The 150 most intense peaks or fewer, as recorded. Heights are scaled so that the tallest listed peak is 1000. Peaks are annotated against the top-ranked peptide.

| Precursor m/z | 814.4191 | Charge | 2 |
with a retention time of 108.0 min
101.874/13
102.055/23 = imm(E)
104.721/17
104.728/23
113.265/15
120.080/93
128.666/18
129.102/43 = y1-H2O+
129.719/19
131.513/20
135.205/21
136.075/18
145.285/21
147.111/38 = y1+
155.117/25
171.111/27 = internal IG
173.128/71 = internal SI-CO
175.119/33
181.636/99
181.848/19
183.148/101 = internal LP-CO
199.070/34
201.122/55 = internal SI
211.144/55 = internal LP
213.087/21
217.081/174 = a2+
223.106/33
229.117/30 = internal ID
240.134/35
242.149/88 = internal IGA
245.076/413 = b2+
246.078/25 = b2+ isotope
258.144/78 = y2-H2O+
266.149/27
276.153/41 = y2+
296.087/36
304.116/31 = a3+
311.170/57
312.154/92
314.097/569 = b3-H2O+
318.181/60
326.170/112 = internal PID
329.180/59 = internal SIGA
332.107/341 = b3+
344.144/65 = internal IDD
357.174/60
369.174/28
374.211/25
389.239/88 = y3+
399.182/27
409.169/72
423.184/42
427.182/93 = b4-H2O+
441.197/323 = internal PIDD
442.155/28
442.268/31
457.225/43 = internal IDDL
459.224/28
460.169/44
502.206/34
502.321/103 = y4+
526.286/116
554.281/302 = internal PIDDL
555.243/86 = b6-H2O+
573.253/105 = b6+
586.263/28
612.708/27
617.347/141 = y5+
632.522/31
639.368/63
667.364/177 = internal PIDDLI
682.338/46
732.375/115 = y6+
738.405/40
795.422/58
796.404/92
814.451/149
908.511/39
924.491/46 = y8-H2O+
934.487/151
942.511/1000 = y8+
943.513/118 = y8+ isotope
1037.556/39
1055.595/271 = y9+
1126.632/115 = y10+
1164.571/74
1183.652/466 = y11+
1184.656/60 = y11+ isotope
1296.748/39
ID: DESIGALPIDDLIEK, probability 0.90
Molecular formula: C71H118N16O27
Theoretical neutral mass: 1626.8352 Da
Precursor mass error: -7.1 ppm
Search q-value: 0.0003
Species: Arabidopsis thaliana
Neutral mass: 1626.824 Da
Order not fixed by the main ion series: D1-E2, P8-I9

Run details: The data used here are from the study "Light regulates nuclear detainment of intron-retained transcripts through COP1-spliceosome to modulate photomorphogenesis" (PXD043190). The sample was obtained from Arabidopsis thaliana. Recorded for this sample: genotype: DCS2 overexpression (YFP tag); treatment: immunoprecipitation bait DCS2 (YFP tag). For digestion, trypsin was used. The mass spectrometer used was Orbitrap Fusion, with HCD as the fragmentation method.